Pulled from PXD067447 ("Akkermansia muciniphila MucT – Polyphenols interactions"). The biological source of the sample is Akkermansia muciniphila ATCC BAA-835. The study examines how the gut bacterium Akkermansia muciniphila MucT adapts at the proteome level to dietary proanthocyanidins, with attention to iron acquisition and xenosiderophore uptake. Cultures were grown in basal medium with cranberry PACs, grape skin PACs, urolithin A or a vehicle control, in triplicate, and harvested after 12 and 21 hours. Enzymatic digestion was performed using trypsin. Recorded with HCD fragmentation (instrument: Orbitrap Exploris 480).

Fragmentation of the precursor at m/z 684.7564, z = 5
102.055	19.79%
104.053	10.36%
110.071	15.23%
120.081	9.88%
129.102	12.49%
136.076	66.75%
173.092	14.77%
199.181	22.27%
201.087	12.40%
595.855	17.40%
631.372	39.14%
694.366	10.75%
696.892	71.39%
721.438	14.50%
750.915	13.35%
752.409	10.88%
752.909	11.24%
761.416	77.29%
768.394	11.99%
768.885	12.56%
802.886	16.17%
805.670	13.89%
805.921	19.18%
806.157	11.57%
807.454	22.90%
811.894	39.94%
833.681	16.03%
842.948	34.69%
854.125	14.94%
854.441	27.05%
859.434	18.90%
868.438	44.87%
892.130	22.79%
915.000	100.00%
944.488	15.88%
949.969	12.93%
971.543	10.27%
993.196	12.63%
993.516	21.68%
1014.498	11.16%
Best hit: AENKFGVDFERIESLYEMAARELPNLHLK (prob. 0.90)
Modified residues: none | Formula: C153H239N41O46S | Calculated monoisotopic mass: 3418.7344 Da | Error: +3.3 ppm | Share of listed intensity explained: 63% | Bonds covered: 9 of 28 | Protein's organism: Akkermansia muciniphila | Observed mass: 3418.746 Da | Order not shown by the fragments: A1-E2, N3-V7, D8-S14, A20-L23, P24-K29
Peak assignments:
721.438 y6
595.855 y10^2
631.372 y11^2
696.892 y12^2
761.416 y13^2
842.948 y14^2
892.130 y22^3
201.087 b2
811.894 b14^2
868.438 b15^2
949.969 b16^2
1014.498 b17^2
129.102 y1-18
752.409 y13-18^2
752.909 y13-17^2
802.886 b14-18^2
859.434 b15-18^2
173.092 a2
102.055 imm E
104.053 imm M
110.071 imm H
120.081 imm F
136.076 imm Y